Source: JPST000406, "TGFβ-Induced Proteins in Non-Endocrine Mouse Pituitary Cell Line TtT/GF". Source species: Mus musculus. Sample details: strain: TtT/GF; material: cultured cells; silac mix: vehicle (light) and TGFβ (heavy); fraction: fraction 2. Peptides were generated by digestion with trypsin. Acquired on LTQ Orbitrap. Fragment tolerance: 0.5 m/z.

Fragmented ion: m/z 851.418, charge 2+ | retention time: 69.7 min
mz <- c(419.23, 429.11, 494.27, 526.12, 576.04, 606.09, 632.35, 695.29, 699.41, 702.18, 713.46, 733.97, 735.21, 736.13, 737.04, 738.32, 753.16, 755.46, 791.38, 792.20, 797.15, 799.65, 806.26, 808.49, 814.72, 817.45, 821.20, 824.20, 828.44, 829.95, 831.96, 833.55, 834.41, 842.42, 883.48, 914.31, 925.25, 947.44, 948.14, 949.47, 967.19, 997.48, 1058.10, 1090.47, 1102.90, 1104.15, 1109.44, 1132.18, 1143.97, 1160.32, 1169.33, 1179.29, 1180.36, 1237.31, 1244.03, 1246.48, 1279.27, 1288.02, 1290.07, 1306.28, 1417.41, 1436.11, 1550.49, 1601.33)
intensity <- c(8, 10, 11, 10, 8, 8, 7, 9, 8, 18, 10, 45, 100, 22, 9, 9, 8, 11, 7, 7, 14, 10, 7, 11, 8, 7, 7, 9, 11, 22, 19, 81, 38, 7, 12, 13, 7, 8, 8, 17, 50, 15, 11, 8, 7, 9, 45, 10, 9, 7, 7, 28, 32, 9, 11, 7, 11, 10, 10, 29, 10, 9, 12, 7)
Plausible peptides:
  FFQVAC(cam)DVPELQDK(+6) 0.99
Molecular formula: C70[13C]6H114N18O24S
Theoretical neutral mass: 1700.8175 Da
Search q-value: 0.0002
Protein's organism: Mus musculus
Precursor neutral mass: 1700.821 Da
Order not shown by the fragments: F1-Q3, D7-V8, P9-L11, Q12-K14
Fragment assignments: 735.21 = y_6; 967.19 = b_8; 1109.44 = y_9; 1180.36 = y_10; 1306.28 = b_11; 949.47 = y_8; 1279.27 = y_11; 1417.41 = b_12-NH3; 576.04 = b_5-NH3; 753.16 = b_6; 817.45 = y_7-NH3; 842.42 = parent-H2O++